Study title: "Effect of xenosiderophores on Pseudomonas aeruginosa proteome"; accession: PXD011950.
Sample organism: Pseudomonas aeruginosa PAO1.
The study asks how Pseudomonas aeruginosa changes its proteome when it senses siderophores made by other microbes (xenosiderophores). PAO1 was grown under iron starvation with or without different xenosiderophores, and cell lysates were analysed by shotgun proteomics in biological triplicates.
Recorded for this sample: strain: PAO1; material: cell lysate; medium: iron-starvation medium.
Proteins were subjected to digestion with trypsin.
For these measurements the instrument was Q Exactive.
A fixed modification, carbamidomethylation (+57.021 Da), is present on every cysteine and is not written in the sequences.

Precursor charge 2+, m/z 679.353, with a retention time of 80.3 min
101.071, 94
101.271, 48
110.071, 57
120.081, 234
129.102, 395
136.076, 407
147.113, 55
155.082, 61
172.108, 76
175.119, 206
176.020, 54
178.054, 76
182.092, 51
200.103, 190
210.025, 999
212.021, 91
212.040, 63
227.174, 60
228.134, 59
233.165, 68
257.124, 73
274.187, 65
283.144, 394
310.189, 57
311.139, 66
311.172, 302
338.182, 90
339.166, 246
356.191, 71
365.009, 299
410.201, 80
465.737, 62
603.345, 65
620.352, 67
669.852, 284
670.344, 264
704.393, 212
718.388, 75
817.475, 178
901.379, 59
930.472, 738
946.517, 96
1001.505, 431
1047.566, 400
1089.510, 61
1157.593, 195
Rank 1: YFTELTTGQVAK (confidence 98%)
Modified residues: none | Calculated mass: 1356.6925 Da | Matched intensity: 35% | Bond coverage: 6 of 11 | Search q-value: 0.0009 | Source protein: Probable 3-hydroxyacyl-CoA dehydrogenase (PA1737, Q9I300) | Location: 277-288 | Taxon: Pseudomonas aeruginosa | Precursor neutral mass: 1356.691 Da
Fragment ions: 136.076 (Y immonium), 1047.566 (y10), 129.102 (y1-H2O), 283.144 (a2), 670.344 (p-H2O++), 120.081 (F immonium), 704.393 (y7), 817.475 (y8), 946.517 (y9), 101.071 (Q immonium), 311.139 (b2), 603.345 (y6), 147.113 (y1)
Another precursor seems to contribute: QAGVAPDEVMLAR (2+, m/z 678.85): 175.119 (y1), 200.103 (b2), 257.124 (b3), 356.191 (b4), 718.388 (y6), 930.472 (y8), 1001.505 (y9), 1157.593 (y11)